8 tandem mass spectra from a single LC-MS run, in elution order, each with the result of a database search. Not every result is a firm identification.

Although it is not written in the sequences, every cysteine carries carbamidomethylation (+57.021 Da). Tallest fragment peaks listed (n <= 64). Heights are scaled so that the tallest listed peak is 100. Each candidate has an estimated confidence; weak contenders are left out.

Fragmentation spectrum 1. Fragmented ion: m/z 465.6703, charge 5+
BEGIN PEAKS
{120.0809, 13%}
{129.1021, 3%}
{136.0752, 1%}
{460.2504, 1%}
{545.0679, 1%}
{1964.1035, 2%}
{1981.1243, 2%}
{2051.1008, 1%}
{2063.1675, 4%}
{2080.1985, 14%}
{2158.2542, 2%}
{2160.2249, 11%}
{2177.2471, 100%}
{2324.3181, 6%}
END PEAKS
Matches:
1. FPVGRVHRLLRKGNYAERVG [60%]
Neutral mass: 2323.315 Da
Labelled peaks: 460.2504 = y4, 1981.1243 = y17, 2080.1985 = y18, 2177.2471 = y19, 1964.1035 = y17-17, 2063.1675 = y18-17, 2160.2249 = y19-17, 2324.3181 = precursor, 120.0809 = immonium F, 136.0752 = immonium Y

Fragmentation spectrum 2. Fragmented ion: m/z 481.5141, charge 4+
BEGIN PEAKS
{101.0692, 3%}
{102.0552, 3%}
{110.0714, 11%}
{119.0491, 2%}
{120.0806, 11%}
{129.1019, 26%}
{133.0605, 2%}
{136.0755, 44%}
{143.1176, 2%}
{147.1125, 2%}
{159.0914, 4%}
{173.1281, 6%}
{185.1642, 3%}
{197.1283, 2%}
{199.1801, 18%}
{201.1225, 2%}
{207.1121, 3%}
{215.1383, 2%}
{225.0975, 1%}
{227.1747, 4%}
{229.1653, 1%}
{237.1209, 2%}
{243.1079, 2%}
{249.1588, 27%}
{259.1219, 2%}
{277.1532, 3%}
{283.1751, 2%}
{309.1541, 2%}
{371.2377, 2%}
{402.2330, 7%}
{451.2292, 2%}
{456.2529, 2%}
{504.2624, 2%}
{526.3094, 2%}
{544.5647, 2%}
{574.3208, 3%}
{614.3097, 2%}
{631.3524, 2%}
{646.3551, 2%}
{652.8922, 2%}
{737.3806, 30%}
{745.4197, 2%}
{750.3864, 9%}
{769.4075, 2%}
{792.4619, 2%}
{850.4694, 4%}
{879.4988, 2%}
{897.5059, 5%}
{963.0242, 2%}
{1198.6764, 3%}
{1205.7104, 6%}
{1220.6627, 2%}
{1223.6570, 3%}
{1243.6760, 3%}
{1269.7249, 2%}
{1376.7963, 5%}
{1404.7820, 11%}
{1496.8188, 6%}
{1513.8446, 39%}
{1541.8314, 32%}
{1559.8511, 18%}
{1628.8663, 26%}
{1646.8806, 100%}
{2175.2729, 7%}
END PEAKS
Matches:
1. YIPNRGPLDKWRALHS [90%]
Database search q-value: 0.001; Neutral mass: 1922.027 Da; Stretches of unproven order: Y1-I2, P3-L8, W11-R12, A13-L14, H15-S16
Labelled peaks: 243.1079 = y2, 769.4075 = y6, 897.5059 = y7, 1646.8806 = y14, 277.1532 = b2, 456.2529 = b8^2, 1496.8188 = b12, 225.0975 = y2-18, 879.4988 = y7-18, 1628.8663 = y14-18, 249.1588 = a2, 110.0714 = immonium H, 136.0755 = immonium Y, 159.0914 = immonium W

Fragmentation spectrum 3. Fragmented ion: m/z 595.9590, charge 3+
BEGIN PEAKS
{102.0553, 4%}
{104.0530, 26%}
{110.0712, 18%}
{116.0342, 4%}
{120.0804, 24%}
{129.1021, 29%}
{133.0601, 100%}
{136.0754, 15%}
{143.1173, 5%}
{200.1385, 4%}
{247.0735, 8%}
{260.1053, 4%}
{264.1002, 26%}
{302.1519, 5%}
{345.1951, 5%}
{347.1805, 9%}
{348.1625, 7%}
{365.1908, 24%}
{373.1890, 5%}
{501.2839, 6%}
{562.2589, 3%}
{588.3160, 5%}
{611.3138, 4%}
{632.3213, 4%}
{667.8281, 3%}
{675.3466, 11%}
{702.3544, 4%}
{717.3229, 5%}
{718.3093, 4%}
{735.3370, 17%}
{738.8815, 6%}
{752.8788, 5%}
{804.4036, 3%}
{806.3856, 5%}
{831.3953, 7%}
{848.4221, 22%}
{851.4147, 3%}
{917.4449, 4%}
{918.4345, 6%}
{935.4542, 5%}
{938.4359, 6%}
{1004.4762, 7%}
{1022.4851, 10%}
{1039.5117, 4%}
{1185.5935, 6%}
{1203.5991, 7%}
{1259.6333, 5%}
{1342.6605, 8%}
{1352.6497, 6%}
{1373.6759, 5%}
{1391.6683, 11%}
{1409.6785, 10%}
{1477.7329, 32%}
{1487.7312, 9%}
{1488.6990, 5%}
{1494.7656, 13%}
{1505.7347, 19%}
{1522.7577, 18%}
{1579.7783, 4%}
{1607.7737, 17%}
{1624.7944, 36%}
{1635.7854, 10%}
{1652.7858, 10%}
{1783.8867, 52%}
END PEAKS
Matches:
1. QVHPDTGISSKAMGIMN [99%]
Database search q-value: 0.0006; Neutral mass: 1784.855 Da; Stretches of unproven order: Q1-H3, P4-G7, K11-A12
Labelled peaks: 133.0601 = y1, 264.1002 = y2, 851.4147 = y8, 938.4359 = y9, 365.1908 = b3, 735.3370 = b7, 848.4221 = b8, 935.4542 = b9, 1022.4851 = b10, 611.3138 = b12^2, 1352.6497 = b13, 1409.6785 = b14, 1522.7577 = b15, 116.0342 = y1-17, 247.0735 = y2-17, 347.1805 = b3-18, 348.1625 = b3-17, 717.3229 = b7-18, 718.3093 = b7-17, 831.3953 = b8-17, 917.4449 = b9-18, 918.4345 = b9-17, 1004.4762 = b10-18, 1203.5991 = b12-18, 667.8281 = b13-18^2, 1391.6683 = b14-18, 1505.7347 = b15-17, 752.8788 = b15-18^2, 1635.7854 = b16-18, 200.1385 = a2, 1494.7656 = a15, 260.1053 = int AMG, 302.1519 = int MGI, 373.1890 = int AMGI, 104.0530 = immonium M, 110.0712 = immonium H

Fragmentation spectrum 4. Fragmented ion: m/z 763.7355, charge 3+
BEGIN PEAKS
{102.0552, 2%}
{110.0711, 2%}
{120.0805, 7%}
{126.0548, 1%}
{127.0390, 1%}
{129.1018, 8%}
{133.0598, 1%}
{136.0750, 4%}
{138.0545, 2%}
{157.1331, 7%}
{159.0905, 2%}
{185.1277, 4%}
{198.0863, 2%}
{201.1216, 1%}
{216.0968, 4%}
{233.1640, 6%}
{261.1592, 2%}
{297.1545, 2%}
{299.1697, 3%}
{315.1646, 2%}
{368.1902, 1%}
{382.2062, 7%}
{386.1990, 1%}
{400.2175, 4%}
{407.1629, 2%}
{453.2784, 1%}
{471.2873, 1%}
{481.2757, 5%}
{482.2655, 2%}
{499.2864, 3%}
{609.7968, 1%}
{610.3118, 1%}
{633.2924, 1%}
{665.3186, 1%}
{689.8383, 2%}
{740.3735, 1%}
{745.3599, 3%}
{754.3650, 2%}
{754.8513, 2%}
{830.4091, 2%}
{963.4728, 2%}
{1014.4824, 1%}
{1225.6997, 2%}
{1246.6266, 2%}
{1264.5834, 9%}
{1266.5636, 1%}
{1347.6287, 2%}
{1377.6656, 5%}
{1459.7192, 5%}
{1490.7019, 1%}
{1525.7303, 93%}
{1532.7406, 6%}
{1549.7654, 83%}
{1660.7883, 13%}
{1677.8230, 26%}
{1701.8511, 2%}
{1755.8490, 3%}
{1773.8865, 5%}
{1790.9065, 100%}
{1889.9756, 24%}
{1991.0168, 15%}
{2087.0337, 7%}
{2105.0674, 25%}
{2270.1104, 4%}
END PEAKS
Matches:
1. AINTVLQPPANRPQERGDELA [90%]
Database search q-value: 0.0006; From protein: Transforming growth factor-beta-induced protein ig-h3 (Tgfbi, P82198); Neutral mass: 2288.185 Da; Stretches of unproven order: A1-I2, P8-R12, P13-A21
Labelled peaks: 1014.4824 = y9, 1549.7654 = y14, 1677.8230 = y15, 1790.9065 = y16, 1889.9756 = y17, 1991.0168 = y18, 2105.0674 = y19, 185.1277 = b2, 299.1697 = b3, 400.2175 = b4, 499.2864 = b5, 1532.7406 = y14-17, 1660.7883 = y15-17, 830.4091 = y15-18^2, 1773.8865 = y16-17, 382.2062 = b4-18, 481.2757 = b5-18, 157.1331 = a2, 471.2873 = a5, 198.0863 = int NT-18, 201.1216 = int TV, 216.0968 = int NT, 297.1545 = int NTV-18, 315.1646 = int NTV, 102.0552 = immonium E

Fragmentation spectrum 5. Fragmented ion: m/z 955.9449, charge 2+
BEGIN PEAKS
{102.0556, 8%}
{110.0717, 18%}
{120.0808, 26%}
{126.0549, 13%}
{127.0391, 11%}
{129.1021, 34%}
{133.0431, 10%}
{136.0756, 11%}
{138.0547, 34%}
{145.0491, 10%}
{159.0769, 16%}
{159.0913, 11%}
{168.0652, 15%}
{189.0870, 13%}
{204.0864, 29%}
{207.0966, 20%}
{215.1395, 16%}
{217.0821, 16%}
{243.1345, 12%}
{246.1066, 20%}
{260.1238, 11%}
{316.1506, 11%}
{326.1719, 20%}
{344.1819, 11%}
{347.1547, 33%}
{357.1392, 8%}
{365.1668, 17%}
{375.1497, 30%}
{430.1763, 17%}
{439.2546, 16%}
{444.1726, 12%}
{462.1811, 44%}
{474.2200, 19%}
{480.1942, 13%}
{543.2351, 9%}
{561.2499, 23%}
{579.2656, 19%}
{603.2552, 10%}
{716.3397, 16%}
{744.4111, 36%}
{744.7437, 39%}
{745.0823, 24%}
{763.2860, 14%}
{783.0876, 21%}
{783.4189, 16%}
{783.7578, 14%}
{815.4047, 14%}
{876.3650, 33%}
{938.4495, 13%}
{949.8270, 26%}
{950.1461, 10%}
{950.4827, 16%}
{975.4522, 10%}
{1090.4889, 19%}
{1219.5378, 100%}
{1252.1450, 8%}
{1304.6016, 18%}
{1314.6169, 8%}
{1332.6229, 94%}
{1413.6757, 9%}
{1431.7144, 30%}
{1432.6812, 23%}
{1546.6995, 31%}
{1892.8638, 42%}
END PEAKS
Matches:
1. ELTLCKGGCEAIVDTGTS [90%]
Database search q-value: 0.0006; Neutral mass: 1909.875 Da; Stretches of unproven order: E1-L2, L4-A11, T15-G16, T17-S18
Labelled peaks: 207.0966 = y2, 365.1668 = y4, 480.1942 = y5, 579.2656 = y6, 243.1345 = b2, 344.1819 = b3, 1219.5378 = b11, 1332.6229 = b12, 1431.7144 = b13, 716.3397 = b13^2, 1546.6995 = b14, 189.0870 = y2-18, 246.1066 = y3-18, 347.1547 = y4-18, 462.1811 = y5-18, 561.2499 = y6-18, 326.1719 = b3-18, 439.2546 = b4-18, 1314.6169 = b12-18, 1413.6757 = b13-18, 102.0556 = a1, 215.1395 = a2, 159.0769 = int TG, 217.0821 = int DT, 260.1238 = int TGT, 316.1506 = int VDT, 375.1497 = int DTGT, 133.0431 = immonium C(cam)

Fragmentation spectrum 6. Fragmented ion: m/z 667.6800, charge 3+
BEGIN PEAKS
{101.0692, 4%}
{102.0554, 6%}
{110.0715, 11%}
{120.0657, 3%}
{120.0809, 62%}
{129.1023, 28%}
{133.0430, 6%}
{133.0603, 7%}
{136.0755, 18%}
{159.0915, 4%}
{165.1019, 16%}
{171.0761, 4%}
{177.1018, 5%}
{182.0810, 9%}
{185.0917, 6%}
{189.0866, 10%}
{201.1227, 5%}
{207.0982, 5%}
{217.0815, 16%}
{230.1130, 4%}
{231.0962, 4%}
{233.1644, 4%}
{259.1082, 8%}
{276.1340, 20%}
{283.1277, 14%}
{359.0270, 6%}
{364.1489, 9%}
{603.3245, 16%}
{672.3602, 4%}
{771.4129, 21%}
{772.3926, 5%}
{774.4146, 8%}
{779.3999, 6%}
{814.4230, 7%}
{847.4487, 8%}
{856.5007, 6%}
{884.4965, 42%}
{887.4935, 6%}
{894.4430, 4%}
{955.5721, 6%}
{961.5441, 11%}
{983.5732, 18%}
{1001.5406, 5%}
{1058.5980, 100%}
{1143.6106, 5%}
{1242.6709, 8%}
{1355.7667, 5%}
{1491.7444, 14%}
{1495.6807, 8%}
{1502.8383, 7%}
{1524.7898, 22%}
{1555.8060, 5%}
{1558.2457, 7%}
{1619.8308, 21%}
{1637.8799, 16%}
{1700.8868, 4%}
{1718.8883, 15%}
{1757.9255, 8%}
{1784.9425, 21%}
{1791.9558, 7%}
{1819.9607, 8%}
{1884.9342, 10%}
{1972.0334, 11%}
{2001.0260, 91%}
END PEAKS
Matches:
1. SEFLGKRPWFAGDKVTY [90%]
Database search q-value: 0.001; Neutral mass: 2000.018 Da; Stretches of unproven order: S1-E2, G5-D13
Labelled peaks: 182.0810 = y1, 283.1277 = y2, 1524.7898 = y13, 1637.8799 = y14, 1784.9425 = y15, 217.0815 = b2, 364.1489 = b3, 1491.7444 = b13, 1619.8308 = b14, 1718.8883 = b15, 1819.9607 = b16, 1700.8868 = b15-18, 189.0866 = a2, 1791.9558 = a16, 2001.0260 = precursor, 276.1340 = int FAG, 102.0554 = immonium E, 120.0809 = immonium F, 136.0755 = immonium Y, 159.0915 = immonium W

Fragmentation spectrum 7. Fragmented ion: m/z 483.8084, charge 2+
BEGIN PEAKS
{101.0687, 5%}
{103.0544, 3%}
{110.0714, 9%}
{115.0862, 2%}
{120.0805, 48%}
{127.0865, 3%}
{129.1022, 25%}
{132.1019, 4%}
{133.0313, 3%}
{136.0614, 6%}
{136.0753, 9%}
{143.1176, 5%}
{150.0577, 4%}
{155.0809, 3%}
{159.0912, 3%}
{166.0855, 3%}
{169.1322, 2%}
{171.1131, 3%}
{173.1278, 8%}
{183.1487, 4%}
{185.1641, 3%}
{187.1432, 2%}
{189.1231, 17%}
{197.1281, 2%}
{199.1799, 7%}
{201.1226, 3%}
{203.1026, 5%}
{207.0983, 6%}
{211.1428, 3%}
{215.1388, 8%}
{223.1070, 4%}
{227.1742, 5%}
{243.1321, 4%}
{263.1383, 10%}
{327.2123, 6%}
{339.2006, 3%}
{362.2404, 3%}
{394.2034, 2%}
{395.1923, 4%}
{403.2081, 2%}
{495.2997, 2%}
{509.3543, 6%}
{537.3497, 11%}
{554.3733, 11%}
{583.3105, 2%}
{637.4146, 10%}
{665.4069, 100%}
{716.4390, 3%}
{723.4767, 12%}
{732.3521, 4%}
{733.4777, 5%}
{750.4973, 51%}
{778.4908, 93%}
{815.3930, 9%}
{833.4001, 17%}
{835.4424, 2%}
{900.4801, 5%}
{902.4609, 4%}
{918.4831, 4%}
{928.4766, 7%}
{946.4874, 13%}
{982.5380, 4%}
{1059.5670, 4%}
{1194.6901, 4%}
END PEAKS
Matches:
1. AVRPLQLLG [90%]
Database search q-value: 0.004; From protein: Protein Wfdc21 (Wfdc21, Q8BTE6); Neutral mass: 965.602 Da; Stretches of unproven order: A1-V2, P4-L5, L8-G9
Labelled peaks: 189.1231 = y2, 171.1131 = b2, 327.2123 = b3, 537.3497 = b5, 665.4069 = b6, 778.4908 = b7, 143.1176 = a2, 509.3543 = a5, 637.4146 = a6, 750.4973 = a7, 339.2006 = int PLQ, 495.2997 = int RPLQ

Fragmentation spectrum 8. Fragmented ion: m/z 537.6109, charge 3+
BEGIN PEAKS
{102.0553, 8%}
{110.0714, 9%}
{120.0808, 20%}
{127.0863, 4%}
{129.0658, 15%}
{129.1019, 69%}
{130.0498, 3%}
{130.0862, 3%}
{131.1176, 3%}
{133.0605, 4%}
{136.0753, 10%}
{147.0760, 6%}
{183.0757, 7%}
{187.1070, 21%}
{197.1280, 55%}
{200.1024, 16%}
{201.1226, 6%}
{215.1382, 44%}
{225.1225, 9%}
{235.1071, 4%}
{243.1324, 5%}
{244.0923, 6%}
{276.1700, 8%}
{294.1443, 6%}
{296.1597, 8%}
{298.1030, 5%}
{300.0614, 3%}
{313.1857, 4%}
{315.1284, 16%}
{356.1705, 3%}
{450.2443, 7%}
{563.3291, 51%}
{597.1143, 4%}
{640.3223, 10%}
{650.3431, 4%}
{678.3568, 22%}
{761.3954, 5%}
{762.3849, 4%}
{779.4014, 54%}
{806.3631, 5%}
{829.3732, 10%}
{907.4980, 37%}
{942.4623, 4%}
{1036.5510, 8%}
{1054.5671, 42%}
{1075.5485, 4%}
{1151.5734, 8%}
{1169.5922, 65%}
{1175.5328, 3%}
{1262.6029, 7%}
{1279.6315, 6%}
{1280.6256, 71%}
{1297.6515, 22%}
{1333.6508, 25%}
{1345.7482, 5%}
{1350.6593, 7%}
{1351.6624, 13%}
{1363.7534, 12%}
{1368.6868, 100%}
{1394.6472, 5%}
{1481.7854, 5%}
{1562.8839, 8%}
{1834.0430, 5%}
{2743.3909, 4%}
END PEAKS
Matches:
1. EIAQDFKTDLRFQ [99%]
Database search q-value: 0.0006; Neutral mass: 1609.811 Da; Stretches of unproven order: none
Labelled peaks: 147.0760 = y1, 294.1443 = y2, 450.2443 = y3, 563.3291 = y4, 678.3568 = y5, 779.4014 = y6, 907.4980 = y7, 1054.5671 = y8, 1169.5922 = y9, 1297.6515 = y10, 1368.6868 = y11, 1481.7854 = y12, 243.1324 = b2, 129.0658 = y1-18, 130.0498 = y1-17, 761.3954 = y6-18, 1036.5510 = y8-18, 1151.5734 = y9-18, 1279.6315 = y10-18, 1280.6256 = y10-17, 640.3223 = y10-18^2, 1351.6624 = y11-17, 225.1225 = b2-18, 296.1597 = b3-18, 650.3431 = b11-18^2, 102.0553 = a1, 215.1382 = a2, 200.1024 = int AQ, 244.0923 = int QD, 276.1700 = int FK, 313.1857 = int IAQ, 315.1284 = int AQD, 120.0808 = immonium F

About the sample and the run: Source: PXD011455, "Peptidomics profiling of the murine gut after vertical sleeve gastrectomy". Sample from Mus musculus. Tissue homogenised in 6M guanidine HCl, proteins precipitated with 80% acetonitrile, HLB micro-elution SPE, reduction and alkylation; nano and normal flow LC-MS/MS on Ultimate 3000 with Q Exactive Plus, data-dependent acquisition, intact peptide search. Sample details: extract: 80% acetonitrile supernatant, HLB solid phase extraction, reduced and alkylated peptides. Note that the peptides were measured with no protease digestion.